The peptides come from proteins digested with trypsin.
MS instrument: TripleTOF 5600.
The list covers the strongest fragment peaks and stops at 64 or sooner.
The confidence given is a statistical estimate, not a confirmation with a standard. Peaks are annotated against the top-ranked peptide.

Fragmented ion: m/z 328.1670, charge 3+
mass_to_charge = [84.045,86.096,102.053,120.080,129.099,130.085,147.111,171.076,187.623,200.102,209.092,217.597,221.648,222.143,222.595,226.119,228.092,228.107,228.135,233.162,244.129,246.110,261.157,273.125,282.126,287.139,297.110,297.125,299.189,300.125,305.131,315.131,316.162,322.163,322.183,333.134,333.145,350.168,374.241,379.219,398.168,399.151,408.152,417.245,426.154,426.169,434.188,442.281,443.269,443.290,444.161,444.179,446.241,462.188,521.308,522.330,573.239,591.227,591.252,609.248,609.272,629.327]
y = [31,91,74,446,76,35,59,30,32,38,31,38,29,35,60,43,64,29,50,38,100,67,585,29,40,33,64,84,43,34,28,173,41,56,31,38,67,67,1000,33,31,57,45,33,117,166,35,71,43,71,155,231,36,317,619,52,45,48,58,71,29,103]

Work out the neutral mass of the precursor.
981.479 Da = 3 × (m/z − 1.00728).

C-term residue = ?
Lysine, symbol K.

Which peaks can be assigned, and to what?
147.11 (y1 +K), 261.16 (y2 +N), 374.24 (y3 +L), 187.62 (y3^2+), 521.31 (y4 +F), 246.11 (b3 +SGT), 333.15 (b4 +S), 462.19 (b5 +E), 609.25 (b6 +F), 130.09 (y1-17), 244.13 (y2-17), 315.13 (b4-18), 444.18 (b5-18), 591.25 (b6-18), 434.19 (a5), 322.16 (precursor-18^3+), 228.14 (internal LN), 84.05 (imm. E-18), 86.10 (imm. L/I), 120.08 (imm. F)

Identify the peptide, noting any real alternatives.
SGTSEFLNK (99%)

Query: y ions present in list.
y1, y2, y3 and y4.

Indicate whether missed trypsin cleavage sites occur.
Zero missed sites.

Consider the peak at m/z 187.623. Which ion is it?
You are looking at y3^2+ at m/z 187.623, which corresponds to the last 3 residues (LNK), charge 2+.